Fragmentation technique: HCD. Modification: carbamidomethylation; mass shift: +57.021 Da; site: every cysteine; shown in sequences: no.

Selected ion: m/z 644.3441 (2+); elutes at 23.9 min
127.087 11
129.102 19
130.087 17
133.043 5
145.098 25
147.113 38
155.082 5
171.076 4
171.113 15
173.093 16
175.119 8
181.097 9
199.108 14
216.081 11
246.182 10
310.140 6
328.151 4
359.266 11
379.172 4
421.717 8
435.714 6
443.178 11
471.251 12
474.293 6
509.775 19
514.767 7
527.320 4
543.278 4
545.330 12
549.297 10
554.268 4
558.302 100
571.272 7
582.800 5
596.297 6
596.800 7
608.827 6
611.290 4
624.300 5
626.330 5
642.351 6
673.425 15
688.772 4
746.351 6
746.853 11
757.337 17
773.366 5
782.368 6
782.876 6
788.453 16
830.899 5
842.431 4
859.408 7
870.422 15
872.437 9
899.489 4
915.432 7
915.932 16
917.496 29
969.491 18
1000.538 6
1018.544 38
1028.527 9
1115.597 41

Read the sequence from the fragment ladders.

The precursor m/z of 644.3441 at charge 2+ translates to a neutral mass of 1286.674 Da.

The y ladder begins at 19.018 (water plus a proton) and is read from the C-terminus:
y1 147.113: +128.095 = K
y2 246.182: +99.069 = V
y3 359.266: +113.084 = L/I
y4 474.293: +115.027 = D
y5 545.330: +71.037 = A
y6 673.425: +128.095 = K
y7 788.453: +115.028 = D
y8 917.496: +129.043 = E
y9 1018.544: +101.048 = T
y10 1115.597: +97.053 = P
Spacing between the final y ion and MH+: 172.08 = a gap that could be A + T

Together the steps give [gap 172.08]PTEDKADLVK, with each open stretch written as its mass. Leu and Ile weigh the same, so both are written L.

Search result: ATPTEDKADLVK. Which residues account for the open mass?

AT accounts for the 172.08 gap (calc. 172.085).
Peptide mass: 1286.672 Da (calculated).

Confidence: 99%
Peaks accounted for: y10²⁺ at 558.30, y10 at 1115.60, y9 at 1018.54, y1 at 147.11, y8 at 917.50, a2 at 145.10, y9²⁺ at 509.78, y1-H2O at 129.10, y1-NH3 at 130.09, y7 at 788.45, b2 at 173.09, internal TP-CO at 171.11, y6 at 673.43, internal TP at 199.11, y5 at 545.33, y3 at 359.27, internal PTED at 443.18, y2 at 246.18, y10-H2O²⁺ at 549.30, internal TP-H2O at 181.10, internal PTEDK at 571.27, y11²⁺ at 608.83, y4 at 474.29, internal PTE-H2O at 310.14, y9-H2O at 1000.54, b2-H2O at 155.08, internal PTE at 328.15, y5-H2O at 527.32, y8-H2O at 899.49